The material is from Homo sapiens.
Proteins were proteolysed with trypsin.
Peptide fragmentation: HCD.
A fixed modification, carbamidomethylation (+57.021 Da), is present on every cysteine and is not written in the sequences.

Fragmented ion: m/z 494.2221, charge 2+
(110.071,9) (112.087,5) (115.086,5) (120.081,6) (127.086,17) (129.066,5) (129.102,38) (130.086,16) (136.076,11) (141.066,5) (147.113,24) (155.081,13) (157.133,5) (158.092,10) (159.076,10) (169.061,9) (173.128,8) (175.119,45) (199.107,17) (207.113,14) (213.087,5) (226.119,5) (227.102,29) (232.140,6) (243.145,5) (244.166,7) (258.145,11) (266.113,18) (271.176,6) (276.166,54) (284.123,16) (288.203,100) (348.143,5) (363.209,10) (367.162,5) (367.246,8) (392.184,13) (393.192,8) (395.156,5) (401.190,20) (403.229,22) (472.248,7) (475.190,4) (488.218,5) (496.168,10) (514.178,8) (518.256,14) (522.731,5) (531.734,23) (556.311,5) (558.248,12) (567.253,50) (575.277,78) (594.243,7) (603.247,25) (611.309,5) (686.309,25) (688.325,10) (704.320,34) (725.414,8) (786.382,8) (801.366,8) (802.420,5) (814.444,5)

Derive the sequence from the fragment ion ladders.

For precursor m/z 494.2221 and charge 2+: neutral mass 986.430 Da.

Starting from water plus a proton (19.018), the y series reads from the C-terminus:
y1 175.119: +156.101 = R
y2 288.203: +113.084 = L/I
y3 403.229: +115.026 = D
y4 518.256: +115.027 = possibly D
y5 575.277: +57.021 = G
y6 704.320: +129.043 = E
y7 801.366: +97.046 = P
How far from the last y ion to MH+? 186.07 = a gap that fits W, or A + D, or E + G (order open)

These steps get as far as [gap 186.07]PEG[gap 115.027]DLR, leaving the gaps open. Leu and Ile weigh the same, so both are written L.

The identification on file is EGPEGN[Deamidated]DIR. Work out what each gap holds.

Gap 186.07 -> EG (186.064)
Gap 115.027 -> N[Deamidated] (115.027)
Whole peptide: calculated 986.431 Da, measured 986.430.

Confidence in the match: firm, 99%
Explained peaks: 175.119 y1 +R, 288.203 y2 +I, 403.229 y3 +D, 518.256 y4 +N[Deamidated], 575.277 y5 +G, 704.320 y6 +E, 801.366 y7 +P, 401.190 y7²⁺, 284.123 b3 +EGP, 158.092 y1-NH3, 271.176 y2-NH3, 558.248 y5-NH3, 686.309 y6-H2O, 392.184 y7-H2O²⁺, 169.061 b2-H2O, 266.113 b3-H2O, 395.156 b4-H2O, 159.076 a2, 127.086 int(GP-CO), 155.081 int(GP), 199.107 int(PE-CO), 227.102 int(PE), 514.178 int(PEGN[Deamidated]D), 112.087 R-NH3 immonium